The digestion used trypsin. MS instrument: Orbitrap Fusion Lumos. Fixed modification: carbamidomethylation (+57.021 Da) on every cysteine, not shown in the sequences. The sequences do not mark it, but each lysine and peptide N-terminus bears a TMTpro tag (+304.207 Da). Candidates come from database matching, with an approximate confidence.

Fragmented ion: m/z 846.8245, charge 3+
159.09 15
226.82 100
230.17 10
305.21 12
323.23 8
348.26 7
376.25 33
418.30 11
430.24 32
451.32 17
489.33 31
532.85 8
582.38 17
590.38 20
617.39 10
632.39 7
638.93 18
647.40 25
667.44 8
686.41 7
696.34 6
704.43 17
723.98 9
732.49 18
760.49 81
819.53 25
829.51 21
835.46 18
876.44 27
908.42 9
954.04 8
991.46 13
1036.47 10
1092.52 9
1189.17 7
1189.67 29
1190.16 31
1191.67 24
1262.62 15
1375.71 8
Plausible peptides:
1. LVDKVIGITN[Deamidated]EEAISTAR (prob. 98%)
Monoisotopic mass: 2537.4562 Da | Bonds covered: 9 of 17 | Measured neutral mass: 2537.452 Da | Residues whose order the peaks leave open: V2-D3, E11-R18
Peak labels: 305.21 -> whole tag, 418.30 -> b1, 532.85 -> b4^2, 582.38 -> b5^2, 632.39 -> b3, 638.93 -> b6^2, 647.40 -> VDK internal, 667.44 -> b7^2, 723.98 -> b8^2, 760.49 -> DKVI internal, 876.44 -> y8, 954.04 -> y15^2, 991.46 -> y9, 1092.52 -> y10, 1262.62 -> y12, 1375.71 -> y13